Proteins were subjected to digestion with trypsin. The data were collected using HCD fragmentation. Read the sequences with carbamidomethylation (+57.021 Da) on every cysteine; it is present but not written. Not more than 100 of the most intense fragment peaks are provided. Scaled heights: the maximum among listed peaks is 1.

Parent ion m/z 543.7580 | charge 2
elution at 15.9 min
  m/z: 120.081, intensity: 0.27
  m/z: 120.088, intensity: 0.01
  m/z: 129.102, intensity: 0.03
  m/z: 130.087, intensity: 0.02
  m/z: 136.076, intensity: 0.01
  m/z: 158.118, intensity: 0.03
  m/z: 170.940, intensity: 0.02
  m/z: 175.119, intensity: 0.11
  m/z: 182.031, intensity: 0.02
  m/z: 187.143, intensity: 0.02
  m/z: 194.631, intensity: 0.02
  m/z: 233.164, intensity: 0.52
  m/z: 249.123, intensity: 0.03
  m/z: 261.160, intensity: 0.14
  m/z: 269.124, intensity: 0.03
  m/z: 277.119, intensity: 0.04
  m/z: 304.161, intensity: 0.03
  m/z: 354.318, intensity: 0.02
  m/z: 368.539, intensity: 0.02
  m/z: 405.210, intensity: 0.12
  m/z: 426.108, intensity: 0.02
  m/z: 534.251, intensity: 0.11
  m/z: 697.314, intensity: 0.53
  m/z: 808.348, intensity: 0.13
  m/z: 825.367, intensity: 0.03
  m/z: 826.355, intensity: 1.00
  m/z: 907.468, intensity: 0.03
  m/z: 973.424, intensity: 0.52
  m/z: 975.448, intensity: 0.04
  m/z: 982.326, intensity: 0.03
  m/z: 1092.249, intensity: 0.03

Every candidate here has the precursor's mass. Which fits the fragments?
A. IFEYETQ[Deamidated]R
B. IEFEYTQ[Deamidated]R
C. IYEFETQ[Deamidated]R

Chosen: A (IFEYETQ[Deamidated]R). Counting the matched b and y ions gives 8 for A, 5 for B and 5 for C.

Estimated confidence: 0.99
Peak labels: 120.081 is immonium F | 136.076 is immonium Y | 175.119 is y1 | 233.164 is a2 | 249.123 is internal FE-CO | 261.160 is b2 | 277.119 is internal FE | 304.161 is y2 | 405.210 is y3 | 534.251 is y4 | 697.314 is y5 | 808.348 is y6-H2O | 826.355 is y6 | 973.424 is y7